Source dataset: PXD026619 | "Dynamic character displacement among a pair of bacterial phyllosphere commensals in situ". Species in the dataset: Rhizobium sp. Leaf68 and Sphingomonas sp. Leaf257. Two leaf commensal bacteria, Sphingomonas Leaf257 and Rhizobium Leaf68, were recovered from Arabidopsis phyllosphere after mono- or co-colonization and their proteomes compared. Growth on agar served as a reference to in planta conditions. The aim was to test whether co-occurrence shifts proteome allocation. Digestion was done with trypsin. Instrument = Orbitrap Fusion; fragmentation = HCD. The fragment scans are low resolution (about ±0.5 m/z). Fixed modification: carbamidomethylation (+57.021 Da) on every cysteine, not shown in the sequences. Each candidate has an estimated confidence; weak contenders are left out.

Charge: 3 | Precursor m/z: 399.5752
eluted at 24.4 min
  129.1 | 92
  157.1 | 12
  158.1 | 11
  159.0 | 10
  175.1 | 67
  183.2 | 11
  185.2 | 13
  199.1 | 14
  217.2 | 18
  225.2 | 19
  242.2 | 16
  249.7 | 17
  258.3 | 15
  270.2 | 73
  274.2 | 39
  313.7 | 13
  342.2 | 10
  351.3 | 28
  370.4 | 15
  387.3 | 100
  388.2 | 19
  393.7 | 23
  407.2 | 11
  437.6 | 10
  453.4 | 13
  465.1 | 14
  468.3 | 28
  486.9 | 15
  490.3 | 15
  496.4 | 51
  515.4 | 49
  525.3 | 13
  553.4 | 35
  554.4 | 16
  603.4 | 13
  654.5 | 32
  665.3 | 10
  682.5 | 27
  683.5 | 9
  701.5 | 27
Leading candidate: RLPEGEKLVR
Est. probability: 99%
PTMs: none
Molecular formula: C52H93N17O15
Precursor error: +0.1 ppm
Explained intensity: 68%
Bonds covered: 7 of 9
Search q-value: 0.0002
Annotation: 129.1: a1, 175.1: y1, 242.2: a2, 258.3: y4++, 270.2: b2, 274.2: y2, 351.3: y6++, 387.3: y3, 388.2: y3 13C, 393.7: precursor-H2O+++, 453.4: b8-H2O++, 496.4: b4, 515.4: y4, 553.4: b5, 554.4: b5 13C, 682.5: b6, 683.5: b6 13C, 701.5: y6